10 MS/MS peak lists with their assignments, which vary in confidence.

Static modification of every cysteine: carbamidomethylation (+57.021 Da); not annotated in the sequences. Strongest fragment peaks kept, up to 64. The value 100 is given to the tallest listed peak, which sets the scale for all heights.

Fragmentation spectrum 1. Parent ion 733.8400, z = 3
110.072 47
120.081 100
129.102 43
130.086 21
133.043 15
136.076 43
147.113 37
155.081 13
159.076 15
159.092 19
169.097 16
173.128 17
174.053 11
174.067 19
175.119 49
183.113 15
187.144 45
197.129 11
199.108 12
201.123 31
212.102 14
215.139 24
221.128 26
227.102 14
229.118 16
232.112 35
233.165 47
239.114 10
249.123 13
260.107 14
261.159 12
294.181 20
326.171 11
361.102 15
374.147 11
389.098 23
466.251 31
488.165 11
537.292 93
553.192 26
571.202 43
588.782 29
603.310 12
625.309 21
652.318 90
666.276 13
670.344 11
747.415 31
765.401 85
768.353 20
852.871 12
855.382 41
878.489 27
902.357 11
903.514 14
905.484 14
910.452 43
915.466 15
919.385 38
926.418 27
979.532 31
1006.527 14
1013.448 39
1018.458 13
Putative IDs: unknown

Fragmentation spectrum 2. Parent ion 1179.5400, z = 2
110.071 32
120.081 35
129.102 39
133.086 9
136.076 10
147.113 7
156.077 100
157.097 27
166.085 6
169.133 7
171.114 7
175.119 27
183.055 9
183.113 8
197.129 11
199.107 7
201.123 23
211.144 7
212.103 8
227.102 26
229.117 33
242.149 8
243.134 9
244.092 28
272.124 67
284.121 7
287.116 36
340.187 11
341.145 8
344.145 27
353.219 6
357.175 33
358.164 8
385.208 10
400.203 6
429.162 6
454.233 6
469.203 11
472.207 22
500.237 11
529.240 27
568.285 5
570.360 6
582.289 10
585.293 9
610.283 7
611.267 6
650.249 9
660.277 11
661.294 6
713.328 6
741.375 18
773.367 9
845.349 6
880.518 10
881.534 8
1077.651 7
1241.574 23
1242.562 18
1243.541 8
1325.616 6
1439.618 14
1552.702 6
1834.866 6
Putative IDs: no peptide assigned

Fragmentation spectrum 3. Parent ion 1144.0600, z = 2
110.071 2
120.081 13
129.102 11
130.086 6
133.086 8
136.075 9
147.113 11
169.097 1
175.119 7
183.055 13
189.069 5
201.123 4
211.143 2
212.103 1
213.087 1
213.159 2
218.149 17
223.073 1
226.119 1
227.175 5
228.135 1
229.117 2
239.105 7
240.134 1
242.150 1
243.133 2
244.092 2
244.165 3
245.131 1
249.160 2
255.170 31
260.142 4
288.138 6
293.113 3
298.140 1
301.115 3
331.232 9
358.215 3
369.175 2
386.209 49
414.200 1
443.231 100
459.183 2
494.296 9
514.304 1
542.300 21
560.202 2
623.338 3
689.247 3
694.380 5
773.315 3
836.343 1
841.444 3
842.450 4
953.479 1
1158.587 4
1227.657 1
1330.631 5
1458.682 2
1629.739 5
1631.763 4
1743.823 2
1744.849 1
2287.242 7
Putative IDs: not identified

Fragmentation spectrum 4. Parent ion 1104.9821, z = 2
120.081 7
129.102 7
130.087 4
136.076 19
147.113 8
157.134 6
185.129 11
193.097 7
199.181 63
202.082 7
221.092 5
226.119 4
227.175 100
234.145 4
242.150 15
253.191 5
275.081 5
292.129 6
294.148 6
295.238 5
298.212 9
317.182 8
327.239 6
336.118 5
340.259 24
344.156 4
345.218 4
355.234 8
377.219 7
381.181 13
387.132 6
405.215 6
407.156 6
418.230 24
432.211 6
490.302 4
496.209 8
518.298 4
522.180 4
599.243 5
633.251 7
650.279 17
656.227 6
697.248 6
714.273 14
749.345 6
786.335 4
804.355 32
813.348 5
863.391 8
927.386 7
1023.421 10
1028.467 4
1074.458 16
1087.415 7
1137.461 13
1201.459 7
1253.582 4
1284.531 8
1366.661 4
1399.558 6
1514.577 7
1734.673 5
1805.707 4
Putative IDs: no reliable match

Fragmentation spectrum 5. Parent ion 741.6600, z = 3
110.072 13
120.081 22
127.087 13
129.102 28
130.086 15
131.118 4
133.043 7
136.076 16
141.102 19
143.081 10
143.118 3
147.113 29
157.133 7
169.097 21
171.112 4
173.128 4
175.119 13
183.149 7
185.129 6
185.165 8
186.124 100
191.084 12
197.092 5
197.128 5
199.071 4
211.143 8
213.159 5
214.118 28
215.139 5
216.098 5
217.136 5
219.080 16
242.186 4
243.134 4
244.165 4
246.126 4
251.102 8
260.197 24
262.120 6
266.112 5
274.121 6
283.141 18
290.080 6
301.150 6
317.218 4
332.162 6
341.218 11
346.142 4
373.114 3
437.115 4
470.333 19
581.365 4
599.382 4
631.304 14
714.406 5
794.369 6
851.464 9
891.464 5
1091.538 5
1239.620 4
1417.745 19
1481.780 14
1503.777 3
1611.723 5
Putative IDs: no reliable match

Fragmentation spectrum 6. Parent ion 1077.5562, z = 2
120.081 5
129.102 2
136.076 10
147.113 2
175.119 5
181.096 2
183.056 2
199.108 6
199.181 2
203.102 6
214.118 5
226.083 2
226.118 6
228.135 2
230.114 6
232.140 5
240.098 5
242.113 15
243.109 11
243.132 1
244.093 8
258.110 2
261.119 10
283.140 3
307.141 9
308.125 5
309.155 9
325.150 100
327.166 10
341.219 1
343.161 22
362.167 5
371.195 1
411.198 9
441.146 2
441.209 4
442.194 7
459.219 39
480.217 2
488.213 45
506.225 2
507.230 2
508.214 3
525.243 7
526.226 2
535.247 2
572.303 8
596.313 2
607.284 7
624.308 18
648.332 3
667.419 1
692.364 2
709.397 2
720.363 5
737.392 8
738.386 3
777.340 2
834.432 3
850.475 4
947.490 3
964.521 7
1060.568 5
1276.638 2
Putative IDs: unknown

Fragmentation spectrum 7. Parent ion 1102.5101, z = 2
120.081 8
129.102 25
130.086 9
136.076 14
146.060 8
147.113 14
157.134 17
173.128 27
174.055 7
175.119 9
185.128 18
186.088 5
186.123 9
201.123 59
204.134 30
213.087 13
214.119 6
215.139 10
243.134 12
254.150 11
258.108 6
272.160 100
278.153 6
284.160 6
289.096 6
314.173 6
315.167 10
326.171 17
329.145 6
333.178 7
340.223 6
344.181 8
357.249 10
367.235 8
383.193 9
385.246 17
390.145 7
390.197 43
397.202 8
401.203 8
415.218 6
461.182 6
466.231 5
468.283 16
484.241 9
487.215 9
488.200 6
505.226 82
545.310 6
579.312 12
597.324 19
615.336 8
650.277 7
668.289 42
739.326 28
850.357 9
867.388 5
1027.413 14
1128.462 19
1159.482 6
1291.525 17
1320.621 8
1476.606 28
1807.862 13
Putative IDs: {"SLAIETLGEYTCQAYNGEGK": "fairly confident"}
Modifications: only the fixed ones
Mass error: -2.1 ppm
Peaks accounted for:
120.081 8 n/a
129.102 25 y1-H2O
130.086 9 y1-NH3
136.076 14 immonium Y
146.060 8 n/a
147.113 14 y1
157.134 17 internal LA-CO
173.128 27 a2
174.055 7 n/a
175.119 9 n/a
185.128 18 internal LA
186.088 5 n/a
186.123 9 y2-H2O
201.123 59 b2
204.134 30 y2
213.087 13 n/a
214.119 6 n/a
215.139 10 internal TL
243.134 12 internal IE
254.150 11 b3-H2O
258.108 6 n/a
272.160 100 b3
278.153 6 n/a
284.160 6 n/a
289.096 6 internal CQ
314.173 6 internal AIE
315.167 10 y3-H2O
326.171 17 internal IET-H2O
329.145 6 n/a
333.178 7 y3
340.223 6 n/a
344.181 8 internal IET
357.249 10 a4
367.235 8 b4-H2O
383.193 9 n/a
385.246 17 b4
390.145 7 internal TCQ
390.197 43 y4
397.202 8 n/a
401.203 8 internal ETLG
415.218 6 internal AIET
461.182 6 internal TCQA
466.231 5 n/a
468.283 16 n/a
484.241 9 n/a
487.215 9 y5-NH3
488.200 6 n/a
505.226 82 n/a
545.310 6 n/a
579.312 12 n/a
597.324 19 b6-H2O
615.336 8 b6
650.277 7 y6-NH3
668.289 42 n/a
739.326 28 n/a
850.357 9 n/a
867.388 5 n/a
1027.413 14 n/a
1128.462 19 n/a
1159.482 6 n/a
1291.525 17 n/a
1320.621 8 b12-H2O
1476.606 28 y13
1807.862 13 n/a

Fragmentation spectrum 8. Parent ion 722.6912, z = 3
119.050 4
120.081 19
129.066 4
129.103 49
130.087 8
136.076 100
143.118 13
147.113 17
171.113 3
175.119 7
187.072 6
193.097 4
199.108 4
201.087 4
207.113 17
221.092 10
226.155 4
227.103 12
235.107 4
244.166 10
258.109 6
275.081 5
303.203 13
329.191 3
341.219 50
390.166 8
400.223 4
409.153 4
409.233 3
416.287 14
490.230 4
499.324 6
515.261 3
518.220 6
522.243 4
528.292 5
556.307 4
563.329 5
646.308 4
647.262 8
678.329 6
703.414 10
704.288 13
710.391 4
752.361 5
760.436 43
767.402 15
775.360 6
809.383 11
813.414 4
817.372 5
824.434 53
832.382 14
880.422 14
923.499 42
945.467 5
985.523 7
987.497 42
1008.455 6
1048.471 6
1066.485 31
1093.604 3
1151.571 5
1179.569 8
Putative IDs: {"SFKPEYGAEGIYGGFM(ox)LGVK": "leaning", "SFKPEYGAEGIYGGYMLGVK": "doubtful"}
Another sequence also explains some of the peaks.
Peaks accounted for, assuming the first:
119.050 4 n/a
120.081 19 immonium F
129.066 4 internal GA
129.103 49 y1-H2O
130.087 8 y1-NH3
136.076 100 immonium Y
143.118 13 internal GI-CO
147.113 17 y1
171.113 3 internal GI
175.119 7 n/a
187.072 6 internal EG
193.097 4 internal YG-CO
199.108 4 internal PE-CO
201.087 4 internal AE
207.113 17 a2
221.092 10 internal YG
226.155 4 internal KP
227.103 12 internal PE
235.107 4 b2
244.166 10 n/a
258.109 6 internal GAE
275.081 5 n/a
303.203 13 y3
329.191 3 n/a
341.219 50 n/a
390.166 8 internal PEY
400.223 4 n/a
409.153 4 internal GGFM(ox)
409.233 3 n/a
416.287 14 y4
490.230 4 n/a
499.324 6 y5-CH4SO
515.261 3 n/a
518.220 6 n/a
522.243 4 n/a
528.292 5 n/a
556.307 4 n/a
563.329 5 n/a
646.308 4 n/a
647.262 8 n/a
678.329 6 n/a
703.414 10 y7-CH4SO
704.288 13 n/a
710.391 4 y6
752.361 5 b6
760.436 43 y8-CH4SO
767.402 15 n/a
775.360 6 n/a
809.383 11 b7
813.414 4 n/a
817.372 5 n/a
824.434 53 y8
832.382 14 n/a
880.422 14 b8
923.499 42 y9-CH4SO
945.467 5 n/a
985.523 7 n/a
987.497 42 y9
1008.455 6 n/a
1048.471 6 b10-H2O
1066.485 31 b10
1093.604 3 y11-CH4SO
1151.571 5 a11
1179.569 8 b11

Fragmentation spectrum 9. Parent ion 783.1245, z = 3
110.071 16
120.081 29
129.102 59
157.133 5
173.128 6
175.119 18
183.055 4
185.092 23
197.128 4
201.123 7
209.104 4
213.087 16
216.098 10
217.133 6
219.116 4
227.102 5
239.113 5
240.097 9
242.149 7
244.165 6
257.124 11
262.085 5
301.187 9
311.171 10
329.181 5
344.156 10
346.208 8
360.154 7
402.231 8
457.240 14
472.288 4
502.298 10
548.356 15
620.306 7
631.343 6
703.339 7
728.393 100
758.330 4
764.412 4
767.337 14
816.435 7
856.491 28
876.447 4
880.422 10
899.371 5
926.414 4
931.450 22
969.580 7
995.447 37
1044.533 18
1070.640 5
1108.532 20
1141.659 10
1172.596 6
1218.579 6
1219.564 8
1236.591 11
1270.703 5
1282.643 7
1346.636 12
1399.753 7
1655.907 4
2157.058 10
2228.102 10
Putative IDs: unidentified

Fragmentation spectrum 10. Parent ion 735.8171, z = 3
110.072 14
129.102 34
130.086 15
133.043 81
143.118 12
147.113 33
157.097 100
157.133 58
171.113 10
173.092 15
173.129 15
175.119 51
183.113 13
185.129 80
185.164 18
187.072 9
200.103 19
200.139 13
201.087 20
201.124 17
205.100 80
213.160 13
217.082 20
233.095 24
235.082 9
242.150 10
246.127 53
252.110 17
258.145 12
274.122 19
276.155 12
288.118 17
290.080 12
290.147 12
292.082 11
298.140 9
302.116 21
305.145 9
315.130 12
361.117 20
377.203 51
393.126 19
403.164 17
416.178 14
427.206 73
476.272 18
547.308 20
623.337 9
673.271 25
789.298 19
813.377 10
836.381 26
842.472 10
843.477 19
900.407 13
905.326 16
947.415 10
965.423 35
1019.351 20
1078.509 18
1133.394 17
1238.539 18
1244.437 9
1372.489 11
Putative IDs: unassigned

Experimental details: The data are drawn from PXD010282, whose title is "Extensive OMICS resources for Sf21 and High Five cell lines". The study's record names Spodoptera frugiperda and Trichoplusia ni. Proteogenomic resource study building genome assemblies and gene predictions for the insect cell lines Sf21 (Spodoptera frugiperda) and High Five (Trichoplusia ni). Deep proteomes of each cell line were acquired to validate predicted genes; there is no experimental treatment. The peptides result from digestion with trypsin. Fragment m/z values are singly charged equivalents where a charge could be assigned, and as recorded otherwise.